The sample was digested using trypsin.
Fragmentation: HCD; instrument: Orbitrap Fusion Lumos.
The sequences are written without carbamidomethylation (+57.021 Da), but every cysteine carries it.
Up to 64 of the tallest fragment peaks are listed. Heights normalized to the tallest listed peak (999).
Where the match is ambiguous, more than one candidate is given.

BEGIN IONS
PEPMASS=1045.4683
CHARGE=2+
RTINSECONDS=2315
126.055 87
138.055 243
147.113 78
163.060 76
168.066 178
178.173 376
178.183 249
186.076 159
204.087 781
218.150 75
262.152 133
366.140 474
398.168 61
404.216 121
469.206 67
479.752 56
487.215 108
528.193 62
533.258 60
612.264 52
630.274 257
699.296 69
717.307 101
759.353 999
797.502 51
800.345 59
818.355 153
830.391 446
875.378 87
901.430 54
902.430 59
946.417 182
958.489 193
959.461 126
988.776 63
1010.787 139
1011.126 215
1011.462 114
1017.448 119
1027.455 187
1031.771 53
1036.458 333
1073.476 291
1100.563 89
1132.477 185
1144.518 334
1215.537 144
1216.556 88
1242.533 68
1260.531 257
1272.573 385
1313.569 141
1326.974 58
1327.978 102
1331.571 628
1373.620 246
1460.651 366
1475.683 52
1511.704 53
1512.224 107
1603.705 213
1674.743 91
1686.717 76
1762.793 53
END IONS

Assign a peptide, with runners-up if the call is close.
* AGEASAE[+14.0157]STGAADGAAPEEGEAK - good, 90%

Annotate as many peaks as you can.
y1 = 147.113; y2 = 218.150; y4 = 404.216; y5 = 533.258; y7 = 759.353; y8 = 830.391; y9 = 901.430; y11 = 1073.476; y12 = 1144.518; y14 = 1272.573; y15 = 1373.620; y16 = 1460.651; y17 = 1603.705; y18 = 1674.743; b6 = 487.215; b7 = 630.274; b8 = 717.307; b9 = 818.355; b10 = 875.378; b11 = 946.417; b12 = 1017.448; b13 = 1132.477; b15 = 1260.531; b16 = 1331.571; b19 = 1686.717; b5-H2O = 398.168; b6-H2O = 469.206; b7-H2O = 612.264; b8-H2O = 699.296; b9-H2O = 800.345; b15-H2O = 1242.533; b16-H2O = 1313.569; precursor-H2O++ = 1036.458; y9 M+1 = 902.430

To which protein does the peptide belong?
Brain acid soluble protein 1 (Basp1, Q91XV3, Mus musculus), residues 124 to 146.

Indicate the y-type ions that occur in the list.
y1, y2, y4, y5, y7, y8, y9, y11, y12, y14, y15, y16, y17 and y18.

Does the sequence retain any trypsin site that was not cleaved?
None were missed.

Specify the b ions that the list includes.
b6, b7, b8, b9, b10, b11, b12, b13, b15, b16 and b19.